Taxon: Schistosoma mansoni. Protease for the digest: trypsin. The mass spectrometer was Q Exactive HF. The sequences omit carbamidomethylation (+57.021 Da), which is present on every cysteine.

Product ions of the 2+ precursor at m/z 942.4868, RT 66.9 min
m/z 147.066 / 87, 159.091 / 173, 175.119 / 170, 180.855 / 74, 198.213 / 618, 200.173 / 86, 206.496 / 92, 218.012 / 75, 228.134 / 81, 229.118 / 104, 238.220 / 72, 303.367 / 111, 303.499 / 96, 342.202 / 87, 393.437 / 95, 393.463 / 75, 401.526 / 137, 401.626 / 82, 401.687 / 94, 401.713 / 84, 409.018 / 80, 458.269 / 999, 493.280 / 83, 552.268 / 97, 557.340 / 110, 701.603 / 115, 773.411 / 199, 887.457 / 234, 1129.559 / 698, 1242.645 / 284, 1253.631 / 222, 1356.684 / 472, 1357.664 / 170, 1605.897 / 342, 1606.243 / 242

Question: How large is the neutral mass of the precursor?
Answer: Take the m/z, subtract 1.00728, multiply what remains by 2, and you get 1882.959 Da.

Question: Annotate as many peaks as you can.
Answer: 159.091 = imm. W | 175.119 = y1+ | 228.134 = int. NL | 229.118 = b2+ | 342.202 = b3+ | 458.269 = y4+ | 557.340 = y5+ | 773.411 = y7+ | 887.457 = y8+ | 1129.559 = y10+ | 1242.645 = y11+ | 1356.684 = y12+

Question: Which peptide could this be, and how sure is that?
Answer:
* LDLWNLNQNSEVPSVR [99%]

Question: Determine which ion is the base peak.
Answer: That's y4+ at m/z 458.269, in other words the last 4 residues (PSVR), charge 1+.

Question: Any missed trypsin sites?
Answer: Missed cleavages: none.

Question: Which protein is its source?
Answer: Putative cytoplasmic dynein intermediate chain 2, (Dhic-2) (G4VPU8), residues 559 to 574.